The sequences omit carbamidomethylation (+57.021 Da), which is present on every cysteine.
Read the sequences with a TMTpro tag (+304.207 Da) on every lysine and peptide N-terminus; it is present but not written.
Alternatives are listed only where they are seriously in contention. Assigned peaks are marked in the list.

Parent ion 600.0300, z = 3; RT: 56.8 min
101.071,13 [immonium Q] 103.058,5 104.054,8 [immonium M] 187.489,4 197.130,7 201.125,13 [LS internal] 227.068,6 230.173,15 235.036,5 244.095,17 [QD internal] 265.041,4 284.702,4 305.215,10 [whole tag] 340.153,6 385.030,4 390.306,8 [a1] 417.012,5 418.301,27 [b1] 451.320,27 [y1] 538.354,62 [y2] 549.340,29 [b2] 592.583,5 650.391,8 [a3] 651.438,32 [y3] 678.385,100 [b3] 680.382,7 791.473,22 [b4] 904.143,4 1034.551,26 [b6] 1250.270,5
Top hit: IMELQDILSK
Confidence in the match: very strong
Mods: only the fixed ones
Chemical formula: C68[13C]14H142N14[15N]4O23S
Error: +6.4 ppm
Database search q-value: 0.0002
Protein: Protein kinase C-binding protein NELL2 (Nell2, Q61220)
Residues: 244-253
Observed mass: 1797.068 Da
Residues the ladder does not order: Q5-D6

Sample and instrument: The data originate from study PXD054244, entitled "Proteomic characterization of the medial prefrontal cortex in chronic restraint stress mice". The biological material was derived from Mus musculus. Conditions of this sample: material: medial prefrontal cortex. Proteins were cut into peptides with trypsin. The measurements were made on Orbitrap Fusion Lumos.